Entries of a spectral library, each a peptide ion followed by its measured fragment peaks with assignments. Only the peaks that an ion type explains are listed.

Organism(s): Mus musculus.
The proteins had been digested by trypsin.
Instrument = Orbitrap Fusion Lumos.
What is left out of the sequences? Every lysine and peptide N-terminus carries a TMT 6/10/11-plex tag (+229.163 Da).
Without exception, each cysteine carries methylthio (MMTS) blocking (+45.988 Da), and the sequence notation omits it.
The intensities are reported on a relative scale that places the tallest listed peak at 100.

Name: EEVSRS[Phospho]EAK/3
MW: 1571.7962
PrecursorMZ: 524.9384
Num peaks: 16
230.170 13 whole tag
376.275 7 y_1
415.731 6 b_5^2+
447.312 7 y_2
450.242 4 b_6-H3PO4^2+
488.254 4 b_2
492.279 100 p-H3PO4^3+
494.292 2 y_7-H3PO4^2+
499.230 1 b_6^2+
514.763 5 b_7-H3PO4^2+
518.935 8 p-H2O^3+
559.326 1 a_3
576.355 4 y_3
587.323 3 b_3
645.375 4 y_4-H3PO4
674.354 4 b_4
Confidence: high

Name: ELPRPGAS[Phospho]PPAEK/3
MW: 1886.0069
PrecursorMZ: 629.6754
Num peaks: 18
102.055 4 immonium E
230.170 36 whole tag
359.212 7 b_1
363.229 8 b_4^2+
376.275 28 y_1
385.734 5 y_5^2+
440.266 4 b_6^2+
472.296 7 b_2
475.783 5 b_7^2+
505.318 5 y_2
510.294 100 b_8-H3PO4^2+
576.355 7 y_3
597.016 80 p-H3PO4^3+
673.407 19 y_4
708.424 7 b_4-NH3
770.460 58 y_5
1019.580 4 b_8-H3PO4
1020.585 4 b_8-H3PO4 M+1
Confidence: high